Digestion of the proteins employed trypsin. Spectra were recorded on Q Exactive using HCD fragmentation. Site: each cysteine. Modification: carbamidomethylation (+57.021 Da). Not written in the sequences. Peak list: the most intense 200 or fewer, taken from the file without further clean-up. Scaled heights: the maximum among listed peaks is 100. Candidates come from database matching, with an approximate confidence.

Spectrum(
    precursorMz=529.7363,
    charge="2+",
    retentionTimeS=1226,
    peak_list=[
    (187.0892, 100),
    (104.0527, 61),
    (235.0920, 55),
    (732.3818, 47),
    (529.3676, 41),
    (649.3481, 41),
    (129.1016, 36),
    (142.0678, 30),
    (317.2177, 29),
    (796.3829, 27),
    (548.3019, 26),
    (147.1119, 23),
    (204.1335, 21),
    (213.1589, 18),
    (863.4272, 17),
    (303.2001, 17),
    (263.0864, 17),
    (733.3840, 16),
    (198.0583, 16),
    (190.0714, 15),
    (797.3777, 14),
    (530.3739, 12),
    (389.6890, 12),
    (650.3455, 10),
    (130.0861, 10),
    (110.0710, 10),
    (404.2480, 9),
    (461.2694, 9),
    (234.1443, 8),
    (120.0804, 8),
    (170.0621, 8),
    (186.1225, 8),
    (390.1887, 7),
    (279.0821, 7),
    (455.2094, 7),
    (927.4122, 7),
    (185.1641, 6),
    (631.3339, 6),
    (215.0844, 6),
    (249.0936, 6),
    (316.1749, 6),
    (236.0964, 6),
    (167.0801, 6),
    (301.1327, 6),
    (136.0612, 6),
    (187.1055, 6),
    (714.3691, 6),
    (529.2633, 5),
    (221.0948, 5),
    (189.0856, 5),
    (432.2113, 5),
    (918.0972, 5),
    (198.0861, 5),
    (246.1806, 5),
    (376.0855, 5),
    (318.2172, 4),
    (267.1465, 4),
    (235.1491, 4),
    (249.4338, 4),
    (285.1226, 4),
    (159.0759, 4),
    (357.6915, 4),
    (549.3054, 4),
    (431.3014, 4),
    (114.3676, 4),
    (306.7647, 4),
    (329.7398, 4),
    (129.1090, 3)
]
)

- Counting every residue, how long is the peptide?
  The peptide is 10 residues long.

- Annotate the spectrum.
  [(147.1119, "y1"), (246.1806, "y2"), (303.2001, "y3"), (404.2480, "y4"), (461.2694, "y5"), (548.3019, "y6"), (649.3481, "y7"), (796.3829, "y8"), (263.0864, "b2"), (129.1016, "y1-H2O"), (130.0861, "y1-NH3"), (631.3339, "y7-H2O"), (316.1749, "y7-H2O++"), (732.3818, "y8-CH4SO"), (389.6890, "y8-H2O++"), (863.4272, "y9-CH4SO"), (455.2094, "y9-H2O++"), (235.0920, "a2"), (159.0759, "int. GT"), (189.0856, "int. TS"), (279.0821, "int. MM[+15.9949]"), (104.0527, "imm(M)"), (236.0964, "a2 M+1"), (390.1887, "y8-H2O++ M+1"), (549.3054, "y6 M+1"), (650.3455, "y7 M+1"), (733.3840, "y8-CH4SO M+1")]

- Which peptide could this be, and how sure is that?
    MMM[+15.9949]TSGTGVK - 99%

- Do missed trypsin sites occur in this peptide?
  None present.

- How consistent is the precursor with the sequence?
  Expected m/z 529.7376; deviation -2.4 ppm.

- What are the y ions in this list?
  y1, y2, y3, y4, y5, y6, y7 and y8.